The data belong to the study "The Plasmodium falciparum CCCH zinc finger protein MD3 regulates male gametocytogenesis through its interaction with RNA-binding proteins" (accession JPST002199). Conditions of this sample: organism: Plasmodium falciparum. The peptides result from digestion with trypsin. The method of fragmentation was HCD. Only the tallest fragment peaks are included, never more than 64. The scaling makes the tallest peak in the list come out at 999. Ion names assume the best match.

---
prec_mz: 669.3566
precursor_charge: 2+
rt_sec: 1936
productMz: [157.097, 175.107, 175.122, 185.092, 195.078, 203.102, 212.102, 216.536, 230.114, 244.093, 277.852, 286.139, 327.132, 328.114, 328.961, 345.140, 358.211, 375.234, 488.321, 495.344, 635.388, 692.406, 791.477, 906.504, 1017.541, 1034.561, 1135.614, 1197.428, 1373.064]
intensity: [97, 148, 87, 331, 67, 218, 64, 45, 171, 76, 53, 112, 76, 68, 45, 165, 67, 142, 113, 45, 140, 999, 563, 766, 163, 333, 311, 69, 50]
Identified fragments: [(175.122, "y1 +R"), (375.234, "y3 +TV"), (488.321, "y4 +L"), (635.388, "y5 +F"), (692.406, "y6 +G"), (791.477, "y7 +V"), (906.504, "y8 +D"), (1034.561, "y9 +Q"), (1135.614, "y10 +T"), (203.102, "b2 +TT"), (358.211, "y3-NH3"), (1017.541, "y9-NH3"), (185.092, "b2-H2O"), (286.139, "b3-H2O"), (175.107, "a2"), (157.097, "internal VG"), (212.102, "internal TQ-H2O"), (230.114, "internal TQ"), (244.093, "internal QD"), (327.132, "internal TQD-H2O"), (345.140, "internal TQD")]
Rank 1: TTTQDVGFLTVR
Est. probability: 0.99
Not ruled out: none in contention
PTMs: none; Calculated mass: 1336.6987 Da; Precursor error: -0.0 ppm; Bond coverage: 9 of 11; Precursor neutral mass: 1336.699 Da